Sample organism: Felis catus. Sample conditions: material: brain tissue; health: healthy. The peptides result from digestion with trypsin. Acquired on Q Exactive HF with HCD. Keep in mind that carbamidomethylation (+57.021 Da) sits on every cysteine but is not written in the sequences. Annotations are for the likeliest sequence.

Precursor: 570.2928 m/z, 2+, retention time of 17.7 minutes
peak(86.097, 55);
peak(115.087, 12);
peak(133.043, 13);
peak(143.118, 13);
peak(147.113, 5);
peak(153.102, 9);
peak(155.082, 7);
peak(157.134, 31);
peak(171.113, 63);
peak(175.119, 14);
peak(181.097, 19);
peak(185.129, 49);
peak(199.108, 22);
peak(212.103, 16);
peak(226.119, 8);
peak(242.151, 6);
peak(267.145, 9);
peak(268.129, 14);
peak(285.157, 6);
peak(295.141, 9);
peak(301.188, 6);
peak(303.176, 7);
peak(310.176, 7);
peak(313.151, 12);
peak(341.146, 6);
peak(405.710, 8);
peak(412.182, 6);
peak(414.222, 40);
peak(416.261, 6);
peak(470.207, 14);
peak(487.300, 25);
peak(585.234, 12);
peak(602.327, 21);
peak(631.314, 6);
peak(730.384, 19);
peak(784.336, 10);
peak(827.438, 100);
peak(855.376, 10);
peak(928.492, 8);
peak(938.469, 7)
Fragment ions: y1 +R = 175.119, y2 +Q = 303.176, y3 +I = 416.261, y4 +A = 487.300, y5 +D = 602.327, y6 +Q = 730.384, y7 +P = 827.438, y7^2 = 414.222, y8 +T = 928.492, b3 +GGP = 212.103, b4 +T = 313.151, y7-NH3^2 = 405.710, b4-H2O = 295.141, a4 = 285.157, internal GP = 155.082, internal AI-CO = 157.134, internal PT-CO = 171.113, internal PT-H2O = 181.097, internal AI = 185.129, internal PT = 199.108, internal PQ = 226.119, internal IQ = 242.151, internal PQD = 341.146, internal PQDA = 412.182, immonium L/I = 86.097
Interpretation: GGPTPQDAIQR (99%)
Elemental formula: C47H78N16O17
Monoisotopic mass: 1138.5731 Da
Precursor error: -1.8 ppm
Explained intensity: 79%
Cleavages seen: 8 of 10
Organism: Felis catus
Order not shown by the fragments: G1-P3